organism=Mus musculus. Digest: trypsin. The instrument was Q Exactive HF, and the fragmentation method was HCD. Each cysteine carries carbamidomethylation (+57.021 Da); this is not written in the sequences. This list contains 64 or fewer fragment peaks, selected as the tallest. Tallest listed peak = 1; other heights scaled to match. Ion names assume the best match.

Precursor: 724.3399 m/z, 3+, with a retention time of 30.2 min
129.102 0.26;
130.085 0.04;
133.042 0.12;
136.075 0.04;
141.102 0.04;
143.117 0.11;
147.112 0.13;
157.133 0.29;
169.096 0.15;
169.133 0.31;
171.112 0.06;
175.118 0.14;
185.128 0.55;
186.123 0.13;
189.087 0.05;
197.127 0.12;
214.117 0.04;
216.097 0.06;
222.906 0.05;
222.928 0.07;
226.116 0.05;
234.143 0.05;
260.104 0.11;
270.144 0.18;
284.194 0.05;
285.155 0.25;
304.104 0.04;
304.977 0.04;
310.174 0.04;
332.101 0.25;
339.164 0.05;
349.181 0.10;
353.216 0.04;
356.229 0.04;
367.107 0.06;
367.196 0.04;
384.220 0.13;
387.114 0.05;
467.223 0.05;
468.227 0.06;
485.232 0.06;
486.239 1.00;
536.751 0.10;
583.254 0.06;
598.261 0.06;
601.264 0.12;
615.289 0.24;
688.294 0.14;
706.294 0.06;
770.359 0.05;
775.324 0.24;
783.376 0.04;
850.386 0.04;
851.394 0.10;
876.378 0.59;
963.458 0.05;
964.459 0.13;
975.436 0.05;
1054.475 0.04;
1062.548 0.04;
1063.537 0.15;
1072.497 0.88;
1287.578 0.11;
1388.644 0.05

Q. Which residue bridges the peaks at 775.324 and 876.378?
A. For a gap of 101.054, the match is threonine (T), with residue mass 101.048.

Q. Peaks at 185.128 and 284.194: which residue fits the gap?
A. Taking the difference yields 99.066, in agreement with valine (V), residue mass 99.068.

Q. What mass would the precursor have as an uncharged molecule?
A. 2169.998 Da, found by subtracting 1.00728 from the m/z and multiplying the difference by 3.

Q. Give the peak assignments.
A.
y(1) +R 175.118
y(3) +SS 349.181
y(4) +H 486.239
y(5) +N[Deamidated] 601.264
y(6) +S 688.294
y(7) +S 775.324
y(8) +T 876.378
y(9) +V 975.436
y(10) +P 1072.497
y(10)^2 536.751
y(12) +SQ 1287.578
y(13) +T 1388.644
b(2) +LA 185.128
b(3) +V 284.194
b(6) +CGN 615.289
b(8) +PA 783.376
y(4)-H2O 468.227
y(5)-H2O 583.254
y(10)-H2O 1054.475
y(15)-NH3^2 770.359
b(6)-NH3 598.261
a(2) 157.133
PA-CO internal 141.102
AV-CO internal 143.117
PA internal 169.096
PV-CO internal 169.133
AV internal 171.112
TS internal 189.087
PV internal 197.127
SQ internal 216.097
QP internal 226.116
VC internal 260.104
PAT internal 270.144
CGN internal 332.101
PATSQ internal 485.232
imm C(cam) 133.042

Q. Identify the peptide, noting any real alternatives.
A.
1. LAVCGNPATSQPVTSSN[Deamidated]HSSR | very strong

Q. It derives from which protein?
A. E3 ubiquitin-protein ligase NEDD4 (Nedd4, P46935), residues 362 to 382.

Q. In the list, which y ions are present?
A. y1, y3, y4, y5, y6, y7, y8, y9, y10, y12 and y13.

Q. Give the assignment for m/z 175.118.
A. m/z 175.118, ion y(1), the last residue (R), charge 1+.

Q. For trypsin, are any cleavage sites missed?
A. None were missed.